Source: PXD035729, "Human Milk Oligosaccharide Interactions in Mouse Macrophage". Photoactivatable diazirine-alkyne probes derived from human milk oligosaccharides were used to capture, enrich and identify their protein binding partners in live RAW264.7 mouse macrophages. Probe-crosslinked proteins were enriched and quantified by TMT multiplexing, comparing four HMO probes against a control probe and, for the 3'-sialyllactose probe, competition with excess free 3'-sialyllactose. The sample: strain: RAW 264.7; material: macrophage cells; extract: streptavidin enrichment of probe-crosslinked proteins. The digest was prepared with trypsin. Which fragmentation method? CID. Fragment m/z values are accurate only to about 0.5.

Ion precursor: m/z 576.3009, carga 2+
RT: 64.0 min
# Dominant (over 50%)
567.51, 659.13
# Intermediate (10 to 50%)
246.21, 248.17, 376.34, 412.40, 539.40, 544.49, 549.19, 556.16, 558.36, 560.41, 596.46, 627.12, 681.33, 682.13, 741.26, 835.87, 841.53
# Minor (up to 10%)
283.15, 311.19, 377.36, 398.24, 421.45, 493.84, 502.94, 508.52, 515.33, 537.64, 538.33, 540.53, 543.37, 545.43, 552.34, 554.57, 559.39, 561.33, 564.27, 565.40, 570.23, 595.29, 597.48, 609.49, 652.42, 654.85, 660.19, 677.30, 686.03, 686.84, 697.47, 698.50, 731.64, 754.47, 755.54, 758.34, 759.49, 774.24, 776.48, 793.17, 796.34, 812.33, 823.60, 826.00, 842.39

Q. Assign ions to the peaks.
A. y1 (376.34); y2 (539.40); y3 (596.46); y4 (697.47); y5 (754.47); y6 (841.53); y6^2 (421.45); y7^2 (502.94); b2 (311.19); b3 (398.24); b5 (556.16); b7 (776.48); y6-H2O (823.60); y6-H2O^2 (412.40); b5-H2O (538.33); b6-H2O (595.29); b7-H2O (758.34); a2 (283.15); prec-H2O^2 (567.51); y1+i (377.36); y2+i (540.53); y3+i (597.48); y5+i (755.54); b7-H2O+i (759.49); y6+i (842.39)

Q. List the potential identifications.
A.
1) FYSGTGYK(tmt): confident

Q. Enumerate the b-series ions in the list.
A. b2, b3, b5 and b7.